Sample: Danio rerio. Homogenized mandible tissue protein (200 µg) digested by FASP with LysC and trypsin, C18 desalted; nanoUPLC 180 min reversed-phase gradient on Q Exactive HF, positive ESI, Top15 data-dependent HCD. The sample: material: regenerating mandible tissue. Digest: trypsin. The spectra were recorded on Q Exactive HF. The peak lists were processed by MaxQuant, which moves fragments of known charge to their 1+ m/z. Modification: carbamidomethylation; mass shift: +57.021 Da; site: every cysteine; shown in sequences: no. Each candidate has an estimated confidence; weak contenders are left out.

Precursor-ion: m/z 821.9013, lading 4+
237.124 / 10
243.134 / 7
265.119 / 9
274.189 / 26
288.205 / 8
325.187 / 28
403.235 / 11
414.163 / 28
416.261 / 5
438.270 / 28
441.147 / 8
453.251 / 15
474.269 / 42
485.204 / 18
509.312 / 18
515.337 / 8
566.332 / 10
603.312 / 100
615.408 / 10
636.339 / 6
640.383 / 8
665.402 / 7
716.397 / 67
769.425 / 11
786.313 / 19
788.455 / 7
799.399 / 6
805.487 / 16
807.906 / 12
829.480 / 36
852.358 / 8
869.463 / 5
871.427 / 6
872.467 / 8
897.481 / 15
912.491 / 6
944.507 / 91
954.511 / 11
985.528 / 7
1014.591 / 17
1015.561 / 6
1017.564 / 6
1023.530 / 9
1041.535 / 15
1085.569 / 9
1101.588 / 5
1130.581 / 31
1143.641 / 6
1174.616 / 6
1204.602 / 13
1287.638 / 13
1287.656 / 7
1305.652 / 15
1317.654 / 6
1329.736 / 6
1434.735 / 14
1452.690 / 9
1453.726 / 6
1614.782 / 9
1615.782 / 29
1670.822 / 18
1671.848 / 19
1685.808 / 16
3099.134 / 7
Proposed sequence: LRQEIEGAGSYTFFAPSNDAWDLLEAEVR - secure, 99%
Molecular formula: C147H218N38O48
Bond coverage: 17 of 28
Protein's organism: Danio rerio
Precursor neutral mass: 3283.576 Da
Annotation: {"237.124": "YT-CO internal", "243.134": "EI internal", "265.119": "YT internal", "274.189": "y2", "403.235": "y3", "414.163": "PSND internal", "474.269": "y4", "485.204": "PSNDA internal", "603.312": "y5", "640.383": "b5", "716.397": "y6", "769.425": "b6", "807.906": "y14^2", "829.480": "y7", "897.481": "b8", "944.507": "y8", "954.511": "b9", "1023.530": "b10-H2O", "1041.535": "b10", "1130.581": "y9", "1204.602": "b11", "1287.638": "b12-H2O", "1305.652": "b12", "1614.782": "y14", "1670.822": "b15", "1685.808": "y15"}